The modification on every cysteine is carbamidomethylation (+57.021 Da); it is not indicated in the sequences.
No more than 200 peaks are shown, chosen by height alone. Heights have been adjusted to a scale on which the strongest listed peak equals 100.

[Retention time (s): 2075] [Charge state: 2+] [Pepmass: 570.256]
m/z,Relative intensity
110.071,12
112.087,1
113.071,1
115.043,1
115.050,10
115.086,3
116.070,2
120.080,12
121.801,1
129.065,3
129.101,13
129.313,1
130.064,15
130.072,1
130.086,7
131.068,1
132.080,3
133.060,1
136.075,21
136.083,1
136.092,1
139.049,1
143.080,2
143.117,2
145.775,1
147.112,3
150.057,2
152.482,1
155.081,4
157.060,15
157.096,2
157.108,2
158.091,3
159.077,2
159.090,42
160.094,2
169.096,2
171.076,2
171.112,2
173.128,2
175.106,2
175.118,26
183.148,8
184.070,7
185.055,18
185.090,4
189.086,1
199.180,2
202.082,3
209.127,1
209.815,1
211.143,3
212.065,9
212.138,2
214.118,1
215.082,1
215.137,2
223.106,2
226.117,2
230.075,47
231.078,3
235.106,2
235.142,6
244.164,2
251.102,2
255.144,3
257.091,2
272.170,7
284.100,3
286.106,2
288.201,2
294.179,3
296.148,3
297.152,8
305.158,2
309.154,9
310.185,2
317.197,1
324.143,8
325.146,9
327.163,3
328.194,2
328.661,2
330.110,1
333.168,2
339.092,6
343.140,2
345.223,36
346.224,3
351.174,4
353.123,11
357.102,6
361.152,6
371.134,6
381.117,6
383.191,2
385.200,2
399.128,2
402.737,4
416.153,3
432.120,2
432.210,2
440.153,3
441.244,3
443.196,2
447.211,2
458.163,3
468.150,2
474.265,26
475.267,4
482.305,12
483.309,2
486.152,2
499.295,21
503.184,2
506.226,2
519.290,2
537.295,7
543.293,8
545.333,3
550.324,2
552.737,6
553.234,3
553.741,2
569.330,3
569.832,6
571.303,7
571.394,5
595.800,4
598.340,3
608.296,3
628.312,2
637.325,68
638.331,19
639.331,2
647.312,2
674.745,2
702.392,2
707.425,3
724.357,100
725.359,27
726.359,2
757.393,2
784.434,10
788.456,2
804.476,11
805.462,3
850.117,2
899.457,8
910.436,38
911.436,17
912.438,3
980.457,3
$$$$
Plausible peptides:
#1 NN[Deamidated]WSYEGLR | fair, 75%
#2 N[Deamidated]NWSYEGLR | speculative, 20%
Positional isomers that this scan does not fully resolve.
Taxon: Homo sapiens
Matched peaks (best match):
m/z 112.087: immonium R-NH3
m/z 136.075: immonium Y
m/z 143.117: internal-GL-CO
m/z 157.108: y1-H2O
m/z 158.091: y1-NH3
m/z 159.090: immonium W
m/z 160.094: immonium W 13C
m/z 171.112: internal-GL
m/z 175.118: y1
m/z 202.082: a2
m/z 212.065: b2-H2O
m/z 223.106: internal-SY-CO
m/z 230.075: b2
m/z 231.078: b2 13C
m/z 251.102: internal-SY
m/z 288.201: y2
m/z 328.194: y3-NH3
m/z 345.223: y3
m/z 346.224: y3 13C
m/z 399.128: b3-NH3
m/z 416.153: b3
m/z 447.211: y7-NH3²⁺
m/z 474.265: y4
m/z 475.267: y4 13C
m/z 486.152: b4-NH3
m/z 503.184: b4
m/z 637.325: y5
m/z 638.331: y5 13C
m/z 639.331: y5 13C2
m/z 724.357: y6
m/z 725.359: y6 13C
m/z 726.359: y6 13C2
m/z 910.436: y7
m/z 911.436: y7 13C
m/z 912.438: y7 13C2

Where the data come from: The sample material stems from Homo sapiens. The experiment used HCD for fragmentation.